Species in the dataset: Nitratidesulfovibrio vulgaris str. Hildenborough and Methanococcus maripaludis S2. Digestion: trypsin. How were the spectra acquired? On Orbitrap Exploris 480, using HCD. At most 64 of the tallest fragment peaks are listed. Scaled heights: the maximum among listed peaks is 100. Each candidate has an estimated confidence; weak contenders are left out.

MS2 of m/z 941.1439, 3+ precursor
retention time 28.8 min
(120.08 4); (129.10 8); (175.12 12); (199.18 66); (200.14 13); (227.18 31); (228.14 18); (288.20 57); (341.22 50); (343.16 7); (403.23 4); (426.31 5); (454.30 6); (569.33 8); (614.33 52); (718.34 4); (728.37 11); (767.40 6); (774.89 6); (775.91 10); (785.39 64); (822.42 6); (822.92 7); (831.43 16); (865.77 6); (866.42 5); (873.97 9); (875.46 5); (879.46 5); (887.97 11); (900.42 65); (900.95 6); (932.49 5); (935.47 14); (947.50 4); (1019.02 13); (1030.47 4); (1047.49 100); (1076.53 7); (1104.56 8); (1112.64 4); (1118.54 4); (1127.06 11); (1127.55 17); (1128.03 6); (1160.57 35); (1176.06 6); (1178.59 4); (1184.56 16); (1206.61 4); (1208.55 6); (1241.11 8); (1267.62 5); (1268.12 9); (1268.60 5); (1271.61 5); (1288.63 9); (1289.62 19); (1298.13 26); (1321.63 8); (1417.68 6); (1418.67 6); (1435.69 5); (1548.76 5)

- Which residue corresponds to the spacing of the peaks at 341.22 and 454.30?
  The gap equals 113.08 and corresponds to leucine or isoleucine (L/I), which has a residue mass of 113.08.

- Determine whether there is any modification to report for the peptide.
  No, nothing to report.

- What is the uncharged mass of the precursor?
  It comes to 2820.410 Da, via (m/z − 1.00728) × 3.

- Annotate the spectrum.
  1047.49 y9, 199.18 a2, 900.42 y8, 785.39 y7, 288.20 y2, 614.33 y5, 341.22 b3, 1160.57 y10, 227.18 b2, 1298.13 y22²⁺, 1289.62 y22-NH3²⁺, 228.14 internal IN, 831.43 b14²⁺, 1184.56 y20²⁺, 935.47 precursor-NH3³⁺, 1019.02 b17²⁺, 200.14 internal IN-CO, 175.12 y1, 728.37 y6, 1127.06 y19²⁺, 887.97 b15²⁺, 1288.63 y11, 1268.12 b22²⁺ 13C, 569.33 b5, 1104.56 b19²⁺, 1241.11 y21²⁺, 343.16 internal NLD, 822.92 b14-NH3²⁺, 1076.53 y18²⁺, 454.30 b4, 1176.06 y20-NH3²⁺, 767.40 b13²⁺, 1417.68 y12, 822.42 b14-H2O²⁺, 426.31 a4, 1267.62 b22²⁺, 1271.61 y11-NH3, 879.46 b15-NH3²⁺, 1030.47 y9-NH3, 120.08 immonium F, 403.23 y3, 1118.54 y19-NH3²⁺, 1112.64 b10

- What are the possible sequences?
  IINLDTGKKEYEEQLFDGNPNDIR 99%

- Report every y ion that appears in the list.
  y1, y2, y3, y5, y6, y7, y8, y9, y10, y11, y12, y18, y19, y20, y21 and y22.

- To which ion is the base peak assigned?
  The ion y9 accounts for m/z 1047.49: the last 9 residues (FDGNPNDIR), charge 1+.

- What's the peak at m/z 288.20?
  m/z 288.20 is due to y2, that is, the last 2 residues (IR), charge 1+.